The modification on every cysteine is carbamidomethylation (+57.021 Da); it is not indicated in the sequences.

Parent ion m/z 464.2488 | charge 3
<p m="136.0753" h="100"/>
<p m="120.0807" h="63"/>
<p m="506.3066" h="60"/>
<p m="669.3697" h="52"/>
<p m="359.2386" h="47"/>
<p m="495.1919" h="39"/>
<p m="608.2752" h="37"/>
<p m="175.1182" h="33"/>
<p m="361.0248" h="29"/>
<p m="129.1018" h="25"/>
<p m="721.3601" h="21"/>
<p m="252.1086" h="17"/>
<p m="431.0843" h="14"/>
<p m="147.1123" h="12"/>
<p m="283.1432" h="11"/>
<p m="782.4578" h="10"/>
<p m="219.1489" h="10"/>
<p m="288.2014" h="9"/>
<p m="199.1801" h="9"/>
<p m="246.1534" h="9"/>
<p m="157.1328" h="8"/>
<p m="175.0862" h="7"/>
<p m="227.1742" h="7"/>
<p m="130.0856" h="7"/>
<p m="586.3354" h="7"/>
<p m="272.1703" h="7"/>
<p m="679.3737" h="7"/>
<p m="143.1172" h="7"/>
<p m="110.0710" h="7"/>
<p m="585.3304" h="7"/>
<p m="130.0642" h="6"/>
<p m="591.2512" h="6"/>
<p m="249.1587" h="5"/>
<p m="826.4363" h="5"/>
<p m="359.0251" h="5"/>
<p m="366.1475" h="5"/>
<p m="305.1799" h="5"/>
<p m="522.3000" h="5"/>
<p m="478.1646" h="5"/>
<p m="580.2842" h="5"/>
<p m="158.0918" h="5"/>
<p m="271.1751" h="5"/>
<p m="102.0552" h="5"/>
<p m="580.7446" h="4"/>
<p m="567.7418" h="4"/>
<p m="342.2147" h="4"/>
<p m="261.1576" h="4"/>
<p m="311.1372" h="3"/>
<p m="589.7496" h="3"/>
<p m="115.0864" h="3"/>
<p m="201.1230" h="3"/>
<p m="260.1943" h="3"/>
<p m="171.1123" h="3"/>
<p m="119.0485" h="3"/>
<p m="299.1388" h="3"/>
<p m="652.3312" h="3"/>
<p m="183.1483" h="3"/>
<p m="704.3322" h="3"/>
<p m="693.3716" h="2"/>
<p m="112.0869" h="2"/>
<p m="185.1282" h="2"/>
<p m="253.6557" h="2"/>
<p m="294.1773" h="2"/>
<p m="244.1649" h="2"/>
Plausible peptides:
- NHNELLYFALR isolated at M+1 (90%)
- (ac)-M(ox)GLKHPYFLAR (5%)
Different peptides fit this precursor.
Mods: none
Elemental formula: C64H96N18O17
Matched intensity: 72%
Peak assignments (best match): imm E = 102.0552, imm H = 110.0710, imm R-NH3 = 112.0869, imm F = 120.0807, imm Y = 136.0753, int. AL-CO = 157.1328, y1-NH3 = 158.0918, y1 = 175.1182, int. AL = 185.1282, int. LL-CO = 199.1801, int. LL = 227.1742, b2 = 252.1086, y4(2+) = 253.6557, y2-NH3 = 271.1751, int. YF-CO = 283.1432, y2 = 288.2014, int. YF = 311.1372, y3-NH3 = 342.2147, y3 = 359.2386, b3 = 366.1475, b4-NH3 = 478.1646, b4 = 495.1919, y4 = 506.3066, a5 = 580.2842, b5-NH3 = 591.2512, b5 = 608.2752, y5 = 669.3697, b6-NH3 = 704.3322, b6 = 721.3601, y6 = 782.4578

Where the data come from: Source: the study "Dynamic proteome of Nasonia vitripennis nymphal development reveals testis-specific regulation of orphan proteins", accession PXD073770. The origin of the sample is Nasonia vitripennis. The peptides result from digestion with trypsin. Measured on Q Exactive HF.